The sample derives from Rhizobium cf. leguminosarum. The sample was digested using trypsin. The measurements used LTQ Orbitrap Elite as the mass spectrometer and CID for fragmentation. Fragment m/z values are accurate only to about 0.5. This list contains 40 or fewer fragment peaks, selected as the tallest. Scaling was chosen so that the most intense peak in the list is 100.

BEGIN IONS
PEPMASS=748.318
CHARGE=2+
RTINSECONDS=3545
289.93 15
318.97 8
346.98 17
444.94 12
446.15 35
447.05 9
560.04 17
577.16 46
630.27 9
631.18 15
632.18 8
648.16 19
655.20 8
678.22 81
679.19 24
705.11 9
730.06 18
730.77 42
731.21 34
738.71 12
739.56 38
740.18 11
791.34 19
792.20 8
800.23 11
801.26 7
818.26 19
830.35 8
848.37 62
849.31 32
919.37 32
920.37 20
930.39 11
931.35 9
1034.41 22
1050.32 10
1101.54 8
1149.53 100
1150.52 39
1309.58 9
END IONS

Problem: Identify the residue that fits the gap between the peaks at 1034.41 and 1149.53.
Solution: The gap comes to 115.12. The residue that fits is aspartate (D), residue mass 115.03.

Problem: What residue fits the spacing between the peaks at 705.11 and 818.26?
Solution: Here the gap is 113.15, a match for leucine or isoleucine (L/I) with its residue mass of 113.08.

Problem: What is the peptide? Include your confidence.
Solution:
#1 WC[+57.0215]DDAGLTMGVDR (prob. 99%)

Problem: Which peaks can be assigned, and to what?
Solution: [(1149.53, "y11"), (678.22, "y6"), (848.37, "y8"), (577.16, "y5"), (1150.52, "y11 13C"), (739.56, "precursor-H2O^2+"), (446.15, "y4"), (919.37, "y9"), (849.31, "y8 13C"), (679.19, "y6 13C"), (1034.41, "y10"), (920.37, "y9 13C"), (648.16, "b5"), (818.26, "b7"), (791.34, "y7"), (346.98, "b2"), (560.04, "b4-NH3 or y5-NH3"), (289.93, "y2"), (800.23, "b7-H2O"), (1050.32, "b9"), (1309.58, "y12"), (447.05, "y4 13C"), (630.27, "b5-H2O"), (705.11, "b6"), (830.35, "y8-H2O"), (318.97, "a2"), (792.20, "y7 13C"), (655.20, "y12^2+")]

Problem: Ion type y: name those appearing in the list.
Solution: y2, y4, y5, y6, y7, y8, y9, y10, y11 and y12.

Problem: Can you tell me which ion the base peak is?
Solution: The peak at m/z 1149.53 belongs to y11, i.e. the last 11 residues (DDAGLTMGVDR), charge 1+.